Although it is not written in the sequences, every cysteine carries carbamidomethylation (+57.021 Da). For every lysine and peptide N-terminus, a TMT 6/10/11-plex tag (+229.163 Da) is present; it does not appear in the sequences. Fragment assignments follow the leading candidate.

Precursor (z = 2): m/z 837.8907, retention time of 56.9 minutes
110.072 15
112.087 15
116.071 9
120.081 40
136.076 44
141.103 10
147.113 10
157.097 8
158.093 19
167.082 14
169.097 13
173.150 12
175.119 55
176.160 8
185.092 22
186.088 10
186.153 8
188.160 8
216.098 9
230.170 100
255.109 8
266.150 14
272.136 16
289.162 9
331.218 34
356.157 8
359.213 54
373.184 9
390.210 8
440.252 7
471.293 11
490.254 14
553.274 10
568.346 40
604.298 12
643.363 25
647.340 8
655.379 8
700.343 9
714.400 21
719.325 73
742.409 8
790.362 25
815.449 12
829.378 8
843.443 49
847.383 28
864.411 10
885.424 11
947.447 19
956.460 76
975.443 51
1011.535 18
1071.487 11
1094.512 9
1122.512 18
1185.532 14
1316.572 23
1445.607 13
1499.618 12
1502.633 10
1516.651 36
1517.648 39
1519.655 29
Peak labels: {"whole tag": 230.170, "y8": 956.460, "b4": 719.325, "y1": 175.119, "b1": 359.213, "b7": 975.443, "imm. Y": 136.076, "imm. F": 120.081, "a1": 331.218, "b6": 847.383, "b5": 790.362, "y11": 1316.572, "a7": 947.447, "y1-17": 158.093, "b8": 1122.512, "y2-17": 272.136, "imm. R-17": 112.087, "b2": 490.254, "y10": 1185.532, "b3": 604.298, "y9": 1071.487, "y7": 885.424, "GQ internal": 186.088, "y4": 553.274, "y2": 289.162, "a8": 1094.512, "TN internal": 216.098, "y5": 700.343, "y3-17": 373.184, "precursor-17^2": 829.378, "y3": 390.210}
Best candidate: EMNDAGQFYTNR
Probability: 99%
Could also be: nothing close
PTMs: only the fixed ones | Precursor error: -0.1 ppm | Intensity explained: 61% | Backbone bonds with an ion: 11 of 11 | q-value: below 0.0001 | Source protein: Adenylyl cyclase-associated protein (capt, Q9VPX6) | Position in protein: 474-485 | Protein's organism: Drosophila melanogaster

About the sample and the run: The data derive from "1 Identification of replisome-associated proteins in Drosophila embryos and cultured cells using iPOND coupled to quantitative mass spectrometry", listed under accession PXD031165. Sample from Drosophila melanogaster. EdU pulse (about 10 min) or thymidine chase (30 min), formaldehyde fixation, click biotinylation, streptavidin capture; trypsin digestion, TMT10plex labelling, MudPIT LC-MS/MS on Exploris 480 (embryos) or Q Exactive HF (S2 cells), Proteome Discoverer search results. Sample details: extract: iPOND streptavidin pull-down of EdU-labelled nascent chromatin; multiplexed conditions: EdU pulse and thymidine chase replicates. For digestion, trypsin was used. The spectra were recorded with HCD fragmentation.